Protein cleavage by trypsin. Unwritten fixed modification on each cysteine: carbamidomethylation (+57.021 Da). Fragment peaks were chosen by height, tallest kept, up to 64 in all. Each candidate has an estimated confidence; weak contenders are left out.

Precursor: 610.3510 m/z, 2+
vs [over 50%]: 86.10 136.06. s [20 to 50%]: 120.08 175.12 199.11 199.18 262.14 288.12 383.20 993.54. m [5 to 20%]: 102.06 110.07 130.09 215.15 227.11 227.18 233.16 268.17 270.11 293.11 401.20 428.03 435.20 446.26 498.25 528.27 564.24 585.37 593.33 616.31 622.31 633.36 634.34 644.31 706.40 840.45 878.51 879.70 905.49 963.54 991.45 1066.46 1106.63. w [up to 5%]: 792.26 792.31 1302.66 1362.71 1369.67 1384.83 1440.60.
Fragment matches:
86.10  immonium L/I
130.09  y1-NH3
199.18  a2
227.18  b2
262.14  y2
270.11  DAT-H2O internal
288.12  DAT internal
401.20  LDAT internal
446.26  y4
593.33  y5
706.40  y6
878.51  y8
993.54  y9
1106.63  y10
Proposed sequence: ILDATIFLADK
Confidence: 0.99
Mods: none; Elemental formula: C57H94N12O17; Cleavages seen: 7 of 10